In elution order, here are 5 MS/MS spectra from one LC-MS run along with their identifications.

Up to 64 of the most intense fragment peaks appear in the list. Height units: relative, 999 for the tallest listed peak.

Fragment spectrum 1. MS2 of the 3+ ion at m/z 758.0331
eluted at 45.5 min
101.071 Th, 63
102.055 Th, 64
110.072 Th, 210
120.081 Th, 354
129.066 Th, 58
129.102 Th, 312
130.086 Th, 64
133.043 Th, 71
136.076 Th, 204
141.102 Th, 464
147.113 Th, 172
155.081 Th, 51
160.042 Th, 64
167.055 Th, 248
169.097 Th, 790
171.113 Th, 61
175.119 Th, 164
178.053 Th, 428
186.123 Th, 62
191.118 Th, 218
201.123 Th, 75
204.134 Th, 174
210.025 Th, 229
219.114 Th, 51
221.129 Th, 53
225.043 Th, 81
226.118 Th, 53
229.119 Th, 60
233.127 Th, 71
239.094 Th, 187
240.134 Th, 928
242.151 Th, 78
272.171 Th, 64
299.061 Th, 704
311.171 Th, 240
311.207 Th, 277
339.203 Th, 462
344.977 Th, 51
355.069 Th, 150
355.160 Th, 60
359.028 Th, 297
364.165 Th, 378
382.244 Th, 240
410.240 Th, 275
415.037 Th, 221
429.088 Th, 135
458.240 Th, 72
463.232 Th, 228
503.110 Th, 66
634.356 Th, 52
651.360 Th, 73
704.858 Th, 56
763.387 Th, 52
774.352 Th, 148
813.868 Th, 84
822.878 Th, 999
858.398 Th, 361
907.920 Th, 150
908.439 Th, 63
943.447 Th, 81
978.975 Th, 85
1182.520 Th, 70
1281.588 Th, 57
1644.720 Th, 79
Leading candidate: AFPAAVAPPAGRPETTC(cam)DVC(cam)GK
Estimated confidence: firm
Modified residues: carbamidomethylation on C17 and carbamidomethylation on C20
Formula: C97H154N28O31S2
Calculated monoisotopic mass: 2271.0776 Da
Cleavages seen: 11 of 21
Labelled peaks: 102.06 E immonium; 120.08 F immonium; 129.10 y1-H2O; 130.09 y1-NH3; 133.04 C(cam) immonium; 147.11 y1; 186.12 y2-H2O; 191.12 a2; 204.13 y2; 219.11 b2; 226.12 int PAG; 240.13 int PAA; 242.15 int AAV; 339.20 int PAAV; 364.17 y3; 410.24 int PAAVA; 458.24 b5; 463.23 y4; 774.35 y14 2+; 813.87 y15-H2O 2+; 822.88 y15 2+; 858.40 y16 2+; 907.92 y17 2+; 943.45 y18 2+; 978.98 y19 2+

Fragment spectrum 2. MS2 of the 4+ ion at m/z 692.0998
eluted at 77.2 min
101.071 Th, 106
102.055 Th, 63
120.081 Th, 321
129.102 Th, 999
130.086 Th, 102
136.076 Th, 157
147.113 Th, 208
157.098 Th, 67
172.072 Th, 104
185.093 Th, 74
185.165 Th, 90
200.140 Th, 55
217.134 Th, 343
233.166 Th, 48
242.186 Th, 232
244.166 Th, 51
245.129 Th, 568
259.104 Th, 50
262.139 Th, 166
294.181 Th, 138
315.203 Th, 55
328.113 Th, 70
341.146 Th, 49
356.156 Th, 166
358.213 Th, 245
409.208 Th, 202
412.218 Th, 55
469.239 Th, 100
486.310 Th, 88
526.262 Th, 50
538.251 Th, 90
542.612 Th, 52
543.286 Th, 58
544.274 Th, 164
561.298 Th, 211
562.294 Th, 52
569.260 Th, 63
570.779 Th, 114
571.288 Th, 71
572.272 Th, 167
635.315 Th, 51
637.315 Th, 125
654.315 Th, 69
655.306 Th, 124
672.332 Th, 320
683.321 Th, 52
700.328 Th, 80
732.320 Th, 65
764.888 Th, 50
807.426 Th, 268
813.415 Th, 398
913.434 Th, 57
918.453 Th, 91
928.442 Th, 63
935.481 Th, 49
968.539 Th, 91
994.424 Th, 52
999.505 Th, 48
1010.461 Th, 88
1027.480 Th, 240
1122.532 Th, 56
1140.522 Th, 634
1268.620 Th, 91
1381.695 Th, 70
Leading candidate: KSVNDQPSGNLPFLKPDDIQYFDK
Estimated confidence: firm
Modified residues: none
Formula: C125H189N31O40
Calculated monoisotopic mass: 2764.3708 Da
Cleavages seen: 17 of 23
Labelled peaks: 101.07 Q immonium; 120.08 F immonium; 129.10 y1-H2O; 130.09 y1-NH3; 136.08 Y immonium; 147.11 y1; 157.10 int PS-CO; 172.07 int GN; 185.09 int PS; 217.13 int PF-CO; 242.19 int LK; 245.13 int PF; 259.10 int SGN; 262.14 y2; 315.20 b3; 328.11 int PDD; 341.15 int DQP; 356.16 int PSGN; 358.21 int LPF; 409.21 y3; 412.22 b4-NH3; 469.24 int PSGNL; 486.31 int PFLK; 526.26 b5-H2O; 542.61 y13 3+; 544.27 b5; 569.26 int PDDIQ; 570.78 b11 2+; 572.27 y4; 654.32 b6-H2O; 655.31 b6-NH3; 672.33 b6; 700.33 y5; 732.32 int PDDIQY; 764.89 y12 2+; 813.42 y6; 913.43 b9; 928.44 y7; 1010.46 b10-NH3; 1027.48 b10; 1140.52 y9; 1268.62 y10; 1381.70 y11

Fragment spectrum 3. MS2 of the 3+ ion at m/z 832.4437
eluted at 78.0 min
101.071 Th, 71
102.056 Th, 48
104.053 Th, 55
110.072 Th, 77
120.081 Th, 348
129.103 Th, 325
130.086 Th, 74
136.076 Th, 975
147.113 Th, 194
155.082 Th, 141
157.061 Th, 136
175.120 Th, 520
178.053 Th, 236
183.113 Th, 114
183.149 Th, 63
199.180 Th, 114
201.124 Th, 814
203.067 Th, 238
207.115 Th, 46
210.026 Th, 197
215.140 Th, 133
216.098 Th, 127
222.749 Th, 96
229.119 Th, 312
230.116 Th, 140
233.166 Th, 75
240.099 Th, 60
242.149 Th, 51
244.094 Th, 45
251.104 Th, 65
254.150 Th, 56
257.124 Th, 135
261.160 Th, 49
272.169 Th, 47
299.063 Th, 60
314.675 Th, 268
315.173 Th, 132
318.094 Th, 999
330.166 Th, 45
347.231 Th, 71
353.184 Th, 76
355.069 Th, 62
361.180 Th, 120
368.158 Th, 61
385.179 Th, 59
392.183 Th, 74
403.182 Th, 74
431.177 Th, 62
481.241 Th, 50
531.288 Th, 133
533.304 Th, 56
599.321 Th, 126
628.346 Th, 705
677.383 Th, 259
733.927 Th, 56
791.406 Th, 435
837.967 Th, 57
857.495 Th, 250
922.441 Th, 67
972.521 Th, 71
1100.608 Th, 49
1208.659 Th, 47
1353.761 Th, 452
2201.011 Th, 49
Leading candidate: SDDITQQQLLPGVKDPNLWTVK
Estimated confidence: firm
Modified residues: none
Formula: C111H179N29O36
Calculated monoisotopic mass: 2494.3068 Da
Cleavages seen: 11 of 21
Labelled peaks: 101.07 Q immonium; 129.10 y1-H2O; 130.09 y1-NH3; 147.11 y1; 203.07 b2; 254.15 int PGV; 318.09 b3; 330.17 int DIT; 347.23 y3; 403.18 a4; 431.18 b4; 533.30 y4; 677.38 y12 2+; 733.93 y13 2+; 857.50 y7; 972.52 y8; 1100.61 y9; 1353.76 y12

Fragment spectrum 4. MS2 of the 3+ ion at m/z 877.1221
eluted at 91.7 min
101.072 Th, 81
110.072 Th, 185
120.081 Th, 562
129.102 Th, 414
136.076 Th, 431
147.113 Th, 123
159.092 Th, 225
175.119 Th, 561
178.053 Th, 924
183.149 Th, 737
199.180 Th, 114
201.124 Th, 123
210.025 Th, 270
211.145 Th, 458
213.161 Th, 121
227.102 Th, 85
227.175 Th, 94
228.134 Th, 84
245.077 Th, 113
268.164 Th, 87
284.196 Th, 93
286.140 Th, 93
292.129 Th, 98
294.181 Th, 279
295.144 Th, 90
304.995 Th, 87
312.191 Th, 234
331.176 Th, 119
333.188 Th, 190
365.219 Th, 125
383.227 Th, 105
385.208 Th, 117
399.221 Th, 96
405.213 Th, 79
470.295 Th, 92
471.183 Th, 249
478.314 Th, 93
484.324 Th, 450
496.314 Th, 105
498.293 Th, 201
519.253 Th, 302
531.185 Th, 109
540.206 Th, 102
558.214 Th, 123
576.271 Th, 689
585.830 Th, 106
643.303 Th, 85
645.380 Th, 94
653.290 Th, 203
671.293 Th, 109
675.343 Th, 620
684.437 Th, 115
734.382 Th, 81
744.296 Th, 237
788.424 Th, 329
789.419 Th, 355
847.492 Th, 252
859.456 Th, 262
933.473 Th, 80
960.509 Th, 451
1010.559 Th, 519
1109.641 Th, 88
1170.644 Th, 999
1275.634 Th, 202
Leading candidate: VDLGIYQPGGSGDSIPITALVGGEGTR
Estimated confidence: good
Modified residues: none
Formula: C114H185N31O40
Calculated monoisotopic mass: 2628.3395 Da
Cleavages seen: 12 of 26
Labelled peaks: 101.07 Q immonium; 136.08 Y immonium; 175.12 y1; 284.20 int LGI; 286.14 int DLG; 294.18 int PIT-H2O; 312.19 int PIT; 333.19 y3; 383.23 int PITA; 385.21 b4; 399.22 int DLGI; 405.21 int IYQ; 470.30 a5; 471.18 int PGGSGD; 496.31 int PITAL; 498.29 b5; 519.25 y5; 576.27 y6; 585.83 y12 2+; 675.34 y7; 788.42 y8; 789.42 b7; 859.46 y9; 960.51 y10; 1170.64 y12

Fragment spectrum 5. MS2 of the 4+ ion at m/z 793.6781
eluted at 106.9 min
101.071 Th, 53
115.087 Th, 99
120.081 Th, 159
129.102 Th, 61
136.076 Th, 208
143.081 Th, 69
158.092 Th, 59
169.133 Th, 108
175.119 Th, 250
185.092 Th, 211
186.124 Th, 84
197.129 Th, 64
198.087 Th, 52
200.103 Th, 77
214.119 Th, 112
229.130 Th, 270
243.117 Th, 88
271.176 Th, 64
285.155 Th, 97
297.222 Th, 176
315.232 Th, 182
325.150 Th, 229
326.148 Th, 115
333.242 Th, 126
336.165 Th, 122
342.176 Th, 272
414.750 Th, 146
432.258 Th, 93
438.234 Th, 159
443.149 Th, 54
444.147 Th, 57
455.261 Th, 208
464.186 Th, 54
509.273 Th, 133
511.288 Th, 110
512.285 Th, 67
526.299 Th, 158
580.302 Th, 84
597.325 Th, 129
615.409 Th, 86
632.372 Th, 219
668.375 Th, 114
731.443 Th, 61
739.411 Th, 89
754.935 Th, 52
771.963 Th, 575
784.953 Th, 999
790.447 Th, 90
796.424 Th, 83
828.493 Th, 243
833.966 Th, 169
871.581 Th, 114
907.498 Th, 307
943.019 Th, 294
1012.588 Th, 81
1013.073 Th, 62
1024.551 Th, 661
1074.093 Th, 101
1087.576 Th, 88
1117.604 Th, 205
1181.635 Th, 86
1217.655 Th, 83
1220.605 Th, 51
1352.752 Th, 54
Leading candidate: (carb)-RLAAAAAAAQSVYAFSARPLAGGEPVSLGSLR
Estimated confidence: firm
Modified residues: carbamylation on the N-terminus
Formula: C139H227N43O42
Calculated monoisotopic mass: 3170.6949 Da
Cleavages seen: 17 of 31
Labelled peaks: 101.07 Q immonium; 120.08 F immonium; 136.08 Y immonium; 158.09 y1-NH3; 175.12 y1; 214.12 int AAA; 271.18 y2-NH3; 285.16 int AAAA; 342.18 int AAAQ; 414.75 y8 2+; 432.26 y4; 632.37 y6; 668.38 b7; 731.44 y7; 739.41 b8; 754.94 y15 2+; 790.45 y16 2+; 828.49 y8; 833.97 y17 2+; 907.50 y18 2+; 943.02 y19 2+; 1024.55 y20 2+; 1074.09 y21 2+; 1117.60 y22 2+; 1181.64 y23 2+; 1352.75 y14

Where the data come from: The sample is from Homo sapiens. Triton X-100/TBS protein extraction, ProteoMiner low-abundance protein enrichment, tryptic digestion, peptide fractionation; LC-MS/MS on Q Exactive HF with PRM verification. Conditions of this sample: material: colon tissue; method: LC-MS/MS, Q Exactive HF. Dissociation method: HCD.